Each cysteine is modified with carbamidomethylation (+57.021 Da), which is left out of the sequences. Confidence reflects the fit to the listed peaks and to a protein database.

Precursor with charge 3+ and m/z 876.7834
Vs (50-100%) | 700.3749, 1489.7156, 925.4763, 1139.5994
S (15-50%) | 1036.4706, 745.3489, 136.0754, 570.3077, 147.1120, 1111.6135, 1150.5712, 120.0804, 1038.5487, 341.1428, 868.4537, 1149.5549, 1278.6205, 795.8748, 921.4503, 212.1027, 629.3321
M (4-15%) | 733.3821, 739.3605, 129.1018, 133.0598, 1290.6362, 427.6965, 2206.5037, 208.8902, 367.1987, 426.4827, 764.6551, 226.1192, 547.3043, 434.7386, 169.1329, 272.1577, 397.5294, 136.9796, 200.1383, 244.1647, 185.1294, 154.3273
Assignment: REPFVAPAGLTPNEIDSTWSALEK, probable
Modifications: none
Elemental formula: C118H182N30O38
Intensity explained: 75%
Bonds covered: 13 of 23
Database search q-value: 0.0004
From protein: Alpha-actinin A (abpA, P05095)
Protein's organism: Dictyostelium discoideum
Observed mass: 2627.328 Da
Residues the ladder does not order: R1-V5, P7-A8, P12-N13, S17-T18, S20-E23
Assignments: immonium F 120.0804, y1-H2O 129.1018, y1 147.1120, PN internal 212.1027, GLT internal 272.1577, PNE internal 341.1428, y6++ 367.1987, b8++ 434.7386, y5 547.3043, b11++ 570.3077, b5 629.3321, b6 700.3749, y6 733.3821, y13++ 745.3489, y14++ 795.8748, b8 868.4537, y8 921.4503, b9 925.4763, y9 1036.4706, b10 1038.5487, a11 1111.6135, b11 1139.5994, y10 1149.5549, y11 1278.6205, y13 1489.7156

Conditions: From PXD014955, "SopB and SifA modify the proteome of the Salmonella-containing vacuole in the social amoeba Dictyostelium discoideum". The study's record names Dictyostelium discoideum and Salmonella enterica subsp. enterica serovar Typhimurium str. 14028S. The sample: fraction: gel slice 3. Protease used: trypsin. Fragmentation was carried out by HCD, with Q Exactive as the instrument.